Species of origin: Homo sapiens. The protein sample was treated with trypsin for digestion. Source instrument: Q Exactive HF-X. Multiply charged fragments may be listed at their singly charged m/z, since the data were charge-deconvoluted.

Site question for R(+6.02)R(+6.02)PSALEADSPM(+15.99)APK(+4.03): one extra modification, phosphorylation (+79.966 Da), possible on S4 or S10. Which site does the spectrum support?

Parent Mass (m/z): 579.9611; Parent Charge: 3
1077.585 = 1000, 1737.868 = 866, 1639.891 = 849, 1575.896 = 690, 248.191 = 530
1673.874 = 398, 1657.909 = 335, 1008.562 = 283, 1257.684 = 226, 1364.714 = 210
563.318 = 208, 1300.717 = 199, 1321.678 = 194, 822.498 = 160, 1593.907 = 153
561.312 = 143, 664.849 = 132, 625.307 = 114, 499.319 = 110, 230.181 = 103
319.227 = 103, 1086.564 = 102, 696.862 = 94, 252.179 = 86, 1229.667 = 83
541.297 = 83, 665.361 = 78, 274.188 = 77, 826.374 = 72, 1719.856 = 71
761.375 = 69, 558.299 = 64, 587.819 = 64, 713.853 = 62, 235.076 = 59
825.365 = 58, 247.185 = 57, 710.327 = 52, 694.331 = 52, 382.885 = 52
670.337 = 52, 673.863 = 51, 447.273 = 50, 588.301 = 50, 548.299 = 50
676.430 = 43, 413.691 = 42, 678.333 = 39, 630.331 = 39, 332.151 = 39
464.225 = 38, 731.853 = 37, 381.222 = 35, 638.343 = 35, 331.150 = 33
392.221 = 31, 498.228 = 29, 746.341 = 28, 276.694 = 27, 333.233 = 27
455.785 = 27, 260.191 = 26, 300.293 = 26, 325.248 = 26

With the modification on S10 there is a fit to b8²⁺ at 447.273, b7 at 822.498 and b9 at 1008.562; with it on S4 there is not. With the modification at S10, the peptide reads R(+6.02)R(+6.02)PSALEADS(+79.97)PM(+15.99)APK(+4.03).

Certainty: firm
Assignments: y2-H2O = 230.181, y2 = 248.191, y3 = 319.227, b2 = 325.248, b8²⁺ = 447.273, y5-CH4SO = 499.319, y5 = 563.318, b11-H3PO4²⁺ = 587.819, b6-NH3 = 676.430, b13-H3PO4²⁺ = 696.862, b12²⁺ = 710.327, b7 = 822.498, b9 = 1008.562, b10-H3PO4 = 1077.585, b12-H3PO4 = 1321.678, precursor = 1737.868